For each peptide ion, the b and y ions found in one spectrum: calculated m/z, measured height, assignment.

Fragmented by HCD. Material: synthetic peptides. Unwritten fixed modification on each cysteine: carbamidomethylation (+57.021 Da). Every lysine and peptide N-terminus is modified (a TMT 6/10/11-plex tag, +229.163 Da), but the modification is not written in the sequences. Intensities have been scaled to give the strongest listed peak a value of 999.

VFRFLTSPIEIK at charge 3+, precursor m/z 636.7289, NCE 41
316.708   200 b3++; 329.239   230 b1; 376.276   999 y1; 414.773   70 y5++; 446.784   70 b5++; 476.307   110 b2
489.360   679 y2; 497.308   110 b6++; 540.824   210 b7++; 589.350   120 b8++; 618.402   779 y3; 632.408   100 b3
645.892   270 b9++; 710.414   340 b10++; 731.486   310 y4; 790.474   120 y11++; 828.539   420 y5; 915.571   120 y6
1016.619   80 y7

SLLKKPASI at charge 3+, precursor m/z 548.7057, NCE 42
132.102   20 y1; 219.134   80 y2; 290.171   20 y3; 317.202   350 b1; 387.224   140 y4; 430.286   270 b2
450.818   150 b4++; 543.370   250 b3; 551.373   300 y6++; 607.915   90 y7++; 629.447   40 b5++; 664.458   100 y8++
713.492   10 b7++; 744.482   999 y5; 900.628   30 b4; 1101.740   30 y6

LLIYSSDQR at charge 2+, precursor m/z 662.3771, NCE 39
175.119   190 y1; 303.178   999 y2; 343.254   340 b1; 456.338   360 b2; 569.422   270 b3; 592.269   30 y5
732.486   80 b4; 755.332   60 y6; 819.518   50 b5; 868.416   60 y7; 906.550   20 b6; 981.500   60 y8
1021.577   200 b7

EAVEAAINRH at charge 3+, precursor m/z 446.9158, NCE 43
156.077   190 y1; 270.156   10 y4++; 305.675   10 y5++; 312.178   30 y2; 359.213   559 b1; 426.221   190 y3
430.250   999 b2; 529.318   480 b3; 539.305   100 y4; 610.342   90 y5; 658.361   410 b4; 681.379   60 y6
729.398   90 b5; 810.422   10 y7

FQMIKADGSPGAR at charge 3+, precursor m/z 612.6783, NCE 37
175.119   736 y1; 377.239   210 b1; 400.230   105 y4; 505.297   263 b2; 544.284   999 y6; 553.843   210 b5++
589.362   105 b6++; 600.849   105 y10++; 636.338   158 b3; 646.875   789 b7++; 659.311   53 y7; 666.369   105 y11++
675.386   158 b8++; 718.902   368 b9++; 730.398   263 y12++; 749.422   105 b4; 795.939   263 b11++; 831.458   263 b12++

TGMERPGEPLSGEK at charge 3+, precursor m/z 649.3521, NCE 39
331.218   230 b1; 376.276   599 y1; 388.239   190 b2; 402.715   440 b5++; 430.258   190 y6++; 479.753   100 b7++
505.318   120 y2; 519.280   310 b3; 544.274   629 b8++; 562.340   519 y3; 571.816   60 y9++; 592.800   30 b9++
648.322   390 b4; 692.858   60 b11++; 721.369   40 b12++; 762.456   250 y5; 785.890   90 b13++; 804.424   80 b5
808.419   170 y13++; 859.509   999 y6; 1087.540   100 b8; 1142.625   220 y9

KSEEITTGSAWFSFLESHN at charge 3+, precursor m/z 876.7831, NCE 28
270.120   379 y2; 357.152   413 y3; 402.255   69 b3++; 466.776   241 b4++; 486.194   138 y4; 523.318   344 b5++
573.842   413 b6++; 599.278   138 y5; 624.366   413 b7++; 652.877   276 b8++; 696.393   344 b9++; 731.911   999 b10++
824.951   792 b11++; 833.379   310 y7; 898.485   517 b12++; 942.001   379 b13++; 980.447   310 y8; 1015.535   344 b14++
1045.629   69 b5; 1072.077   276 b15++; 1136.599   586 b16++; 1166.526   276 y9; 1180.115   276 b17++